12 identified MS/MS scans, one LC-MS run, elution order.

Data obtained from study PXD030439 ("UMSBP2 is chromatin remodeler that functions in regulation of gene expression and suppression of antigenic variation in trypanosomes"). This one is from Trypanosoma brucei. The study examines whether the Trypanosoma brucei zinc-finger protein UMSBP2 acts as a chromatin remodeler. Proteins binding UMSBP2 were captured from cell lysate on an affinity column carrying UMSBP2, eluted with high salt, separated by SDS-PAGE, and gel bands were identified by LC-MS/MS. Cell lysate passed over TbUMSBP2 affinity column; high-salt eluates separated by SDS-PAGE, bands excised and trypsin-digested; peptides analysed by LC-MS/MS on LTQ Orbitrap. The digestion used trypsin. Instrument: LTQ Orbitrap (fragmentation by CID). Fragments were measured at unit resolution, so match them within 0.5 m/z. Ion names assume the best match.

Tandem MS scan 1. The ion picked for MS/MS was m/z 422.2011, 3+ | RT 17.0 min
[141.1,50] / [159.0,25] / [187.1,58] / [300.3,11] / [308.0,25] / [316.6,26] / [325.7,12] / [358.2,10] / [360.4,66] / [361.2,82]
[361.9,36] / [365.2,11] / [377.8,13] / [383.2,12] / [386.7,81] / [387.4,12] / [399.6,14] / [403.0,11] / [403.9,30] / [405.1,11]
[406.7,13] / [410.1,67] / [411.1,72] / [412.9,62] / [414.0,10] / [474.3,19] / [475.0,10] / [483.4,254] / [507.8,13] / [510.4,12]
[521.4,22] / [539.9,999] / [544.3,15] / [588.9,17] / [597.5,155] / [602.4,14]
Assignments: 521.4 -> y4; 361.2 -> y6++; 483.4 -> y8++; 539.9 -> y9++; 360.4 -> y9+++; 597.5 -> y10++; 187.1 -> b2; 159.0 -> a2
First choice: ADLEDAEAM(ox)KR
Assignment confidence: near certain
Molecular formula: C50H85N15O21S | Explained intensity: 71% | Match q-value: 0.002 | Neutral mass: 1263.581 Da | Stretches of unproven order: E4-D5, A6-E7, A8-R11

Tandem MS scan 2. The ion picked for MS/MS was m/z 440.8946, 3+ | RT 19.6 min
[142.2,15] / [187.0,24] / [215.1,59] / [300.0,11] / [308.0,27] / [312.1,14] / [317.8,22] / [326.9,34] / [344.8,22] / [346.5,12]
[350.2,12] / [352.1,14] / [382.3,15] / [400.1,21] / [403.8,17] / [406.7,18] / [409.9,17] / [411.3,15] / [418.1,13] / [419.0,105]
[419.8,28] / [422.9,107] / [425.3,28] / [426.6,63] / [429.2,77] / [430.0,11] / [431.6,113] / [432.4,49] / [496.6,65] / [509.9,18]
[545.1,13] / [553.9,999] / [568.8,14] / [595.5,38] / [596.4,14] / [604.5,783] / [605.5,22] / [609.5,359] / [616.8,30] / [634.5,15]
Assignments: 317.8 -> y5++; 496.6 -> y8++; 553.9 -> y9++; 604.5 -> y10++; 215.1 -> b2
First choice: ITDDLEETTKR
Assignment confidence: near certain
Molecular formula: C54H93N15O23 | Explained intensity: 58% | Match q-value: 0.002 | From protein: Ribonuclease L inhibitor, putative (Tb10.70.6290, Q38C78) | Neutral mass: 1319.662 Da | Stretches of unproven order: D4-E6, E7-R11

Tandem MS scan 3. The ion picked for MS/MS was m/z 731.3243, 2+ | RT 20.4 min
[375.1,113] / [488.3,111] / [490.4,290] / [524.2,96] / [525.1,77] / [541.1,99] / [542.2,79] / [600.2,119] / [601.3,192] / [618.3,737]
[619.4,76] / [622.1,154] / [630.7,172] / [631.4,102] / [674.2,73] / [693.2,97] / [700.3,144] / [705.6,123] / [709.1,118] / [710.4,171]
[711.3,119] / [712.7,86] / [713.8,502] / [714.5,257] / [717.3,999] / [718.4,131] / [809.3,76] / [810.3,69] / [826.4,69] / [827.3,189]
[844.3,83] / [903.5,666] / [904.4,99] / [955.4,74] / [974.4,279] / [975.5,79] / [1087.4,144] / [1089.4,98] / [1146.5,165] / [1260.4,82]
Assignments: 375.1 -> y4; 490.4 -> y5; 618.3 -> y6; 717.3 -> y7; 903.5 -> y8; 974.4 -> y9; 1089.4 -> y10; 1146.5 -> y11; 630.7 -> y12++; 844.3 -> b8; 1087.4 -> b10; 600.2 -> y6-H2O; 601.3 -> y6-NH3; 700.3 -> y7-NH3; 541.1 -> b6-H2O; 826.4 -> b8-H2O; 827.3 -> b8-NH3; 955.4 -> b9-NH3; 619.4 -> y6 isotope; 718.4 -> y7 isotope; 904.4 -> y8 isotope; 975.5 -> y9 isotope
First choice: SNNGDAWVQDGNGK
Assignment confidence: near certain
Molecular formula: C59H88N20O24 | Explained intensity: 68% | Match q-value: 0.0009 | From protein: Heat shock 70 kDa protein, mitochondrial, putative (Tb06.4F7.750, Q585X3) | Neutral mass: 1460.634 Da | Stretches of unproven order: S1-N2, G11-K14

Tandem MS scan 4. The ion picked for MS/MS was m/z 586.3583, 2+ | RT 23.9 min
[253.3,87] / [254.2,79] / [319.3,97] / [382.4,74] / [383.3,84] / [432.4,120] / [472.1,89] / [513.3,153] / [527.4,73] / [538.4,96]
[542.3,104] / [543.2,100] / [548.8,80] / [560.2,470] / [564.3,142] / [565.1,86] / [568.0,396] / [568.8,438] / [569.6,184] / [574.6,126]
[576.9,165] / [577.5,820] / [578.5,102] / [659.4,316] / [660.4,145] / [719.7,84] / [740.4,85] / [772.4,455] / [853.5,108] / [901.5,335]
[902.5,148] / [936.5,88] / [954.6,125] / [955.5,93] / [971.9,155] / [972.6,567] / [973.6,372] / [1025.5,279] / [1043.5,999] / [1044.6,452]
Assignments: 432.4 -> y4; 560.2 -> y5; 659.4 -> y6; 772.4 -> y7; 901.5 -> y8; 972.6 -> y9; 1043.5 -> y10; 513.3 -> b5; 740.4 -> b7; 853.5 -> b8; 954.6 -> b9; 1025.5 -> b10; 542.3 -> y5-H2O; 253.3 -> b3-H2O; 383.3 -> b4-NH3; 936.5 -> b9-H2O; 577.5 -> parent-H2O++; 660.4 -> y6 isotope; 902.5 -> y8 isotope; 973.6 -> y9 isotope; 1044.6 -> y10 isotope
First choice: KAAELVQLTAK
Assignment confidence: near certain
Molecular formula: C52H94N14O16 | Explained intensity: 70% | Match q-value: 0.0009 | From protein: Paraflagellar rod component, putative (Tb11.01.5100, Q382I7) | Neutral mass: 1170.702 Da | Stretches of unproven order: none

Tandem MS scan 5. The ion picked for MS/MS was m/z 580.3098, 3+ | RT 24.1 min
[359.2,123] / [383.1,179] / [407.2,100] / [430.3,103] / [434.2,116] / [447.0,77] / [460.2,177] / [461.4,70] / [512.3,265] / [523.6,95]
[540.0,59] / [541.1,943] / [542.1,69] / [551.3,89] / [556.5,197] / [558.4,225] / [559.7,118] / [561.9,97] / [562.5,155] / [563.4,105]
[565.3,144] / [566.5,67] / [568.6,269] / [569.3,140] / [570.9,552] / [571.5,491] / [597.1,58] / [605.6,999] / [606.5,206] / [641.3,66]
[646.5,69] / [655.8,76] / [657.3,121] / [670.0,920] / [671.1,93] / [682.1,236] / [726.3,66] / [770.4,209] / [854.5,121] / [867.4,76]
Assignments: 359.2 -> y3; 430.3 -> y4; 558.4 -> y5; 657.3 -> y6; 770.4 -> y7; 867.4 -> y8; 434.2 -> y8++; 541.1 -> y10++; 605.6 -> y11++; 670.0 -> y12++; 447.0 -> y12+++; 726.3 -> y13++; 641.3 -> b6-H2O; 646.5 -> b12-H2O++; 682.1 -> b13-H2O++; 512.3 -> y9++ or b5-H2O
First choice: EASLEEGRPLVQASPR
Assignment confidence: near certain
Molecular formula: C73H123N23O26 | Explained intensity: 55% | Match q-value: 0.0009 | From protein: GAF domain-containing protein (Tb05.30H13.220, Q57VD8) | Neutral mass: 1737.908 Da | Stretches of unproven order: E1-S3, G7-R8, S14-R16

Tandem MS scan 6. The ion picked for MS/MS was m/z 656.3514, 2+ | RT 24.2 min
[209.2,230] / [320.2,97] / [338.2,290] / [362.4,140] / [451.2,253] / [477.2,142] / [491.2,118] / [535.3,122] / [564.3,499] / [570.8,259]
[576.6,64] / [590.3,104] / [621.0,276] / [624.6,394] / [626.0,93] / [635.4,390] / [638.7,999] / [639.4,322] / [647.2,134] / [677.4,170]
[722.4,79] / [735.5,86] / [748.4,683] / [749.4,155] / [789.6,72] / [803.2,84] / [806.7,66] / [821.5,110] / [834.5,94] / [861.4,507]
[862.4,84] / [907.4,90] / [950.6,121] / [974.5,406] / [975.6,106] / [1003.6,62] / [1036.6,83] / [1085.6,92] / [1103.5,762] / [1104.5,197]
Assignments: 362.4 -> y4; 491.2 -> y5; 590.3 -> y6; 677.4 -> y7; 748.4 -> y8; 861.4 -> y9; 974.5 -> y10; 1103.5 -> y11; 621.0 -> y12++; 209.2 -> b2; 338.2 -> b3; 451.2 -> b4; 564.3 -> b5; 635.4 -> b6; 722.4 -> b7; 821.5 -> b8; 950.6 -> b9; 1085.6 -> y11-H2O; 320.2 -> b3-H2O; 647.2 -> parent-H2O++; 749.4 -> y8 isotope; 862.4 -> y9 isotope; 975.6 -> y10 isotope; 1104.5 -> y11 isotope
First choice: AHELLASVEGGTK
Assignment confidence: near certain
Molecular formula: C56H94N16O20 | Explained intensity: 66% | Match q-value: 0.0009 | Neutral mass: 1310.688 Da | Stretches of unproven order: G10-K13

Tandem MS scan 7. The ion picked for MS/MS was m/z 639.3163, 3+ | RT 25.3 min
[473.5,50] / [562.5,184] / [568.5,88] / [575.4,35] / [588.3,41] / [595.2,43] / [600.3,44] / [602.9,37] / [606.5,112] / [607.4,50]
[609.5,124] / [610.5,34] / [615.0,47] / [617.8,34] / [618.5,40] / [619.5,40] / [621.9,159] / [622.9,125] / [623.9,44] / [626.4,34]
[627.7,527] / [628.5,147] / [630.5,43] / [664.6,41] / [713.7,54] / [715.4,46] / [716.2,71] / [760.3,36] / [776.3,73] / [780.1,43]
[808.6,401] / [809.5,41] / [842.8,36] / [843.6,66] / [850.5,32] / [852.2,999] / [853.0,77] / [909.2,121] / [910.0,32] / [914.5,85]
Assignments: 588.3 -> y5; 850.5 -> y7; 715.4 -> y13++; 780.1 -> y14++; 808.6 -> y15++; 852.2 -> y16++; 568.5 -> y16+++; 909.2 -> y17++; 606.5 -> y17+++; 562.5 -> y16-H2O+++
First choice: VNSGENAGHTVFDDIGRK
Assignment confidence: near certain
Molecular formula: C80H126N26O29 | Explained intensity: 48% | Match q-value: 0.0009 | From protein: Adenylosuccinate synthetase (Tb11.02.1120, Q386E7) | Neutral mass: 1914.927 Da | Stretches of unproven order: N6-V11, F12-D13, D14-K18

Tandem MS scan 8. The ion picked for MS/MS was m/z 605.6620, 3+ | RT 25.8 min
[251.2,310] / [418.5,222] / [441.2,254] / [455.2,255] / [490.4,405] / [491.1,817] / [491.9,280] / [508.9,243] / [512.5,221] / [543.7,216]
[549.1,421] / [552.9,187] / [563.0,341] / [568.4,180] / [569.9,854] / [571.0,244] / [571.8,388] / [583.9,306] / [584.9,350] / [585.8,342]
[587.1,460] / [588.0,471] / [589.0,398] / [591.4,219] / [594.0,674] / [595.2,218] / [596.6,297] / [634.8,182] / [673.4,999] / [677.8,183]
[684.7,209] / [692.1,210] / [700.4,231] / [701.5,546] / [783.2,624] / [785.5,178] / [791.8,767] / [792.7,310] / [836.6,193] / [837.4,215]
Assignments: 673.4 -> y6; 836.6 -> y7; 783.2 -> y14++; 568.4 -> y15+++; 251.2 -> b2; 837.4 -> b7; 455.2 -> b8++; 490.4 -> b9++; 571.8 -> b10++; 591.4 -> b11-H2O++
First choice: IHSKEEIAAYGVELQK
Assignment confidence: very likely
Molecular formula: C81H131N21O26 | Explained intensity: 26% | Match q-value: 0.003 | From protein: DUF4201 domain-containing protein (Tb11.02.0210, Q386P9) | Neutral mass: 1813.964 Da | Stretches of unproven order: S3-I7, G11-K16

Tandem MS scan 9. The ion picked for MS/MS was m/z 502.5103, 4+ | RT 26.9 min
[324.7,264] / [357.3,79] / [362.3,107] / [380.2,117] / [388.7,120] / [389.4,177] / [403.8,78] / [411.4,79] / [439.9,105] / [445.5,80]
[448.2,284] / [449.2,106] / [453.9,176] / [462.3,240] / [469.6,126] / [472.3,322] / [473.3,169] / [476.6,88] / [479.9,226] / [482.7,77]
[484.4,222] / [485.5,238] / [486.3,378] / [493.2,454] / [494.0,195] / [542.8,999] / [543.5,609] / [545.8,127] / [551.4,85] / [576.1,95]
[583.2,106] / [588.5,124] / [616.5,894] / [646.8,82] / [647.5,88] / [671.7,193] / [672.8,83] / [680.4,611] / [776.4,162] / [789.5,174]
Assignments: 486.3 -> y8++; 542.8 -> y9++; 616.5 -> y10++; 411.4 -> y10+++; 680.4 -> y11++; 357.3 -> b3; 776.4 -> b6; 388.7 -> b6++; 462.3 -> b7++; 324.7 -> b5++ or y8+++
First choice: KVEYQQFLDVC(cam)GQHKK
Assignment confidence: very likely
Molecular formula: C89H139N25O26S | Explained intensity: 43% | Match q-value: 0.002 | Neutral mass: 2006.012 Da | Stretches of unproven order: K1-E3, Y4-Q5, D9-K16

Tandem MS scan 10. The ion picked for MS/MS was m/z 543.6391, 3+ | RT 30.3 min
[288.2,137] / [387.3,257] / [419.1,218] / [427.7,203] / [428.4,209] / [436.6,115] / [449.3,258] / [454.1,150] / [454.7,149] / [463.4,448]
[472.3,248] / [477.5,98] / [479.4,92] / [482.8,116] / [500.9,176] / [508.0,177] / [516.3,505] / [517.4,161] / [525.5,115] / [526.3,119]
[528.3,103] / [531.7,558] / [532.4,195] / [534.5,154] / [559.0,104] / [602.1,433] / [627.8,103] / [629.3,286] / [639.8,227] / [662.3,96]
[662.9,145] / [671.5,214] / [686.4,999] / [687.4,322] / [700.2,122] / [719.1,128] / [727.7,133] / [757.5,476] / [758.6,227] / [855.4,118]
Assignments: 288.2 -> y2; 387.3 -> y3; 516.3 -> y4; 629.3 -> y5; 686.4 -> y6; 757.5 -> y7; 479.4 -> y9++; 508.0 -> y10++; 436.6 -> b9++; 472.3 -> b10++; 500.9 -> b11++; 671.5 -> b14++; 526.3 -> b5-H2O; 463.4 -> b10-H2O++; 517.4 -> y4 isotope; 687.4 -> y6 isotope; 758.6 -> y7 isotope
First choice: QATKDAGSIAGLEVLR
Assignment confidence: near certain
Molecular formula: C69H121N21O24 | Explained intensity: 55% | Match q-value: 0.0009 | From protein: Heat shock 70 kDa protein, putative (Tb07.29K4.620, Q57VR7) | Neutral mass: 1627.895 Da | Stretches of unproven order: Q1-A6, S8-I9, L15-R16

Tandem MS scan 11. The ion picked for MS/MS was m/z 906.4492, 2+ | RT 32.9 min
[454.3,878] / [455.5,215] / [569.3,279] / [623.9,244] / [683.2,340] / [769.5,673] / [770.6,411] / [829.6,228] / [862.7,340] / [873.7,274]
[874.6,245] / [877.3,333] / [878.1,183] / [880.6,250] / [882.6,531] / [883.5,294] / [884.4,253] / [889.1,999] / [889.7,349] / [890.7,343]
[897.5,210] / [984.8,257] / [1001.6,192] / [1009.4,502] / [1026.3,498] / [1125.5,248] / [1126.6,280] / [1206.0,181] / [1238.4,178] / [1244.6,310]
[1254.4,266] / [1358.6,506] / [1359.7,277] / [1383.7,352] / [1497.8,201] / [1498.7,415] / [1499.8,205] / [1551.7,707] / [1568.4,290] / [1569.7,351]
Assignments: 454.3 -> y4; 569.3 -> y5; 769.5 -> y7; 882.6 -> y8; 1125.5 -> y10; 1383.7 -> y12; 1497.8 -> y13; 1358.6 -> b11; 1551.7 -> b13-NH3; 897.5 -> parent-H2O++; 455.5 -> y4 isotope; 770.6 -> y7 isotope; 883.5 -> y8 isotope; 1359.7 -> b11 isotope
First choice: WQNEENEISLDPIPK
Assignment confidence: near certain
Molecular formula: C80H122N20O28 | Explained intensity: 41% | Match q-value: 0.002 | From protein: CYTH domain-containing protein (Tb10.61.1110, Q387X8) | Neutral mass: 1810.884 Da | Stretches of unproven order: W1-Q2, N6-E7, S9-L10, P12-K15

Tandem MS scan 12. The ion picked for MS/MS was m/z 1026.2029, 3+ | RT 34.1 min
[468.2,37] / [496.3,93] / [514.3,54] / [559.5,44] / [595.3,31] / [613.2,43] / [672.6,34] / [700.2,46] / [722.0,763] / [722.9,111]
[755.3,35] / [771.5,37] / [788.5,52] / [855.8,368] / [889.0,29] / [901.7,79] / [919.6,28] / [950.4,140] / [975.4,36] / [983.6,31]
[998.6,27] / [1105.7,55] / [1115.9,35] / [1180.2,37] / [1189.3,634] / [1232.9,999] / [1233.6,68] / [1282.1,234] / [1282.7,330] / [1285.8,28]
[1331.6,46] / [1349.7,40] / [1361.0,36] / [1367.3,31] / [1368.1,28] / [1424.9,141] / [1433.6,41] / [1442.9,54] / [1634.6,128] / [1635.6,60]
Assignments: 788.5 -> y7; 901.7 -> y8; 559.5 -> y10++; 1442.9 -> y13; 722.0 -> y13++; 855.8 -> y16++; 919.6 -> y17++; 1189.3 -> y22++; 1232.9 -> y23++; 1282.1 -> y24++; 1331.6 -> y25++; 1424.9 -> y27++; 950.4 -> y27+++; 514.3 -> b5; 613.2 -> b6; 700.2 -> b7; 1634.6 -> b16; 998.6 -> y9-H2O; 1180.2 -> y22-H2O++; 496.3 -> b5-H2O; 595.3 -> b6-H2O; 1349.7 -> b13-H2O; 1635.6 -> b16 isotope
First choice: EVEGVVSPADQQQPAVPEVTDITLEAARK
Assignment confidence: very likely
Molecular formula: C132H218N36O48 | Explained intensity: 81% | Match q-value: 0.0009 | From protein: 69 kDa paraflagellar rod protein (PFRA, P22225) | Neutral mass: 3075.587 Da | Stretches of unproven order: E1-V2, E3-G4, P8-Q12, P14-V16, P17-V19, T20-D21, T23-K29